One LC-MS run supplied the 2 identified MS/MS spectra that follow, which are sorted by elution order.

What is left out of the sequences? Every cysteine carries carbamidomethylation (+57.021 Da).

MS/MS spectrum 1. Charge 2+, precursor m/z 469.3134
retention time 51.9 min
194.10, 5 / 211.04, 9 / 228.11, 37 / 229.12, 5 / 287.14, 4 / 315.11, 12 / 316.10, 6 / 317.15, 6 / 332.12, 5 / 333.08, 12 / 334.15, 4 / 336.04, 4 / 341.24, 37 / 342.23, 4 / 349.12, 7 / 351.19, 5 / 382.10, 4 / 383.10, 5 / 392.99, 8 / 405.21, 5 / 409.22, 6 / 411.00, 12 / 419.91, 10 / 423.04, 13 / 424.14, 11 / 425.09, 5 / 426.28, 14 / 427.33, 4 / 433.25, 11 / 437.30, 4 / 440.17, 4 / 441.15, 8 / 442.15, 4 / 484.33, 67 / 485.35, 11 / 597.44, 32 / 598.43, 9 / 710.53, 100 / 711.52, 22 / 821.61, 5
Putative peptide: VQLIPLVR
Estimated confidence: 98%
Not ruled out: none
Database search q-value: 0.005
Precursor neutral mass: 936.612 Da
Interpreted peaks: b2-NH3 = 211.04, b2 = 228.11, b3 = 341.24, y7++ = 419.91, a4 = 426.28, b4-NH3 = 437.30, y4 = 484.33, y4 M+1 = 485.35, y5 = 597.44, y5 M+1 = 598.43, y6 = 710.53, y6 M+1 = 711.52, y7-NH3 = 821.61

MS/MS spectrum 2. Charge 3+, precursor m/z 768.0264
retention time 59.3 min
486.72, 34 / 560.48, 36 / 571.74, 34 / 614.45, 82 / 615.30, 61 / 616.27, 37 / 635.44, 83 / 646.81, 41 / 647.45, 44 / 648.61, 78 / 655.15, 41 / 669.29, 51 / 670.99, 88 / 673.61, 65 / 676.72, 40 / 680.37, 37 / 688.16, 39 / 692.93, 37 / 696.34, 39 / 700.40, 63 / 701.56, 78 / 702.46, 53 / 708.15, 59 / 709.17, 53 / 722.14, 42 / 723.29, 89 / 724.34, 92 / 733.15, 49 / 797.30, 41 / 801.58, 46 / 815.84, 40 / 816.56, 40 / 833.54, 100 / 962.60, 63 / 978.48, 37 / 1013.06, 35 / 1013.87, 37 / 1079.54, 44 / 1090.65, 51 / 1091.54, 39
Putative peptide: DGAGSATLSM(ox)AYAGAEWSNSVLK
Estimated confidence: 90%
Not ruled out: none
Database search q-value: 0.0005
Precursor neutral mass: 2301.057 Da
Interpreted peaks: y5 = 560.48, b14++ = 635.44, y6 = 647.45, b15++ = 670.99, y7 = 833.54, y8 = 962.60, b11 = 978.48, y10 = 1090.65, y10 M+1 = 1091.54

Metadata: Derived from Trypanosoma cruzi Dm28c. Sample conditions: strain: Dm28c; genotype: wild type. Peptides were produced with trypsin as the protease. The experiment used LTQ Orbitrap XL ETD as its mass spectrometer. Fragment tolerance: 0.5 m/z.